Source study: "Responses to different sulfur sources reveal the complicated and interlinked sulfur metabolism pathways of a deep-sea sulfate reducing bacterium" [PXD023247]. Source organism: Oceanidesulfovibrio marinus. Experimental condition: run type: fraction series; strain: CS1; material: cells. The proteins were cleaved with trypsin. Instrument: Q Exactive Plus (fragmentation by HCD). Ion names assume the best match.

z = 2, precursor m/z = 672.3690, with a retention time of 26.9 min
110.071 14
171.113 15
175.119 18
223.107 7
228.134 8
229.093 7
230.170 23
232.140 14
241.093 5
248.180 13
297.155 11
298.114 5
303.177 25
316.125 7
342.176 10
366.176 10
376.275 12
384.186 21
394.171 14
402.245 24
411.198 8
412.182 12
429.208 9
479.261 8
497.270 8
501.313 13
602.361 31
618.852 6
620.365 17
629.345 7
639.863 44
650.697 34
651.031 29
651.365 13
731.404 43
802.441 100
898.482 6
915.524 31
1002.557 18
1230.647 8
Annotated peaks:
y1 175.119
y2 232.140
y3 303.177
y4 402.245
y5 501.313
y6 602.361
y7 731.404
y8 802.441
y9 915.524
y10 1002.557
y13 1230.647
b2 171.113
b3 228.134
b4 342.176
b5 429.208
b5-H2O 411.198
b5-NH3 412.182
int. GGN 229.093
int. GGNS 316.125
Possible sequences:
  LGGNSLAETVVAGR (0.99)
Mods: none
Precursor mass error: +2.2 ppm
Matched intensity: 57%
Neutral mass: 1342.723 Da